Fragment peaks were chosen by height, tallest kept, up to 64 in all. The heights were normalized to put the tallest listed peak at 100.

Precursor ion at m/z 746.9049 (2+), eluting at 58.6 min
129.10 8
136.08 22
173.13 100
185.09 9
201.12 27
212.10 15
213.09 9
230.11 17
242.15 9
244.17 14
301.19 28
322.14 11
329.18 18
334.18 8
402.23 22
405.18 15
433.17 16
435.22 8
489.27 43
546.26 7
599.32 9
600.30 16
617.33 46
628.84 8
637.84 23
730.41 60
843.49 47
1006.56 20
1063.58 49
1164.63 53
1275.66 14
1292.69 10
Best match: SIQTGYLIQSTGPK
Chance of being right: 99%
Modifications: none
Formula: C66H109N17O22
Calculated monoisotopic mass: 1491.7933 Da
Mass error: +1.3 ppm
Matched intensity: 92%
Species: Homo sapiens
Ion assignments: 129.10 [y1-H2O+], 136.08 [immonium Y], 173.13 [a2+], 201.12 [b2+], 212.10 [int(QT-H2O)], 230.11 [int(QT)], 242.15 [int(IQ)], 244.17 [y2+], 301.19 [y3+], 322.14 [int(TGY)], 329.18 [b3+], 334.18 [int(GYL)], 402.23 [y4+], 435.22 [int(TGYL)], 489.27 [y5+], 599.32 [y6-H2O+], 600.30 [y6-NH3+], 617.33 [y6+], 637.84 [y12-H2O++], 730.41 [y7+], 843.49 [y8+], 1006.56 [y9+], 1063.58 [y10+], 1164.63 [y11+], 1275.66 [y12-NH3+], 1292.69 [y12+]

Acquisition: The sample analysed here came from Homo sapiens. Conditions of this sample: clinical group: histologically normal; time: fetal; material: placenta; extract: basic reversed-phase peptide fractionation; method: basic reversed-phase fractionation, LTQ Orbitrap Elite; fraction: 23. Fragmentation was carried out by HCD.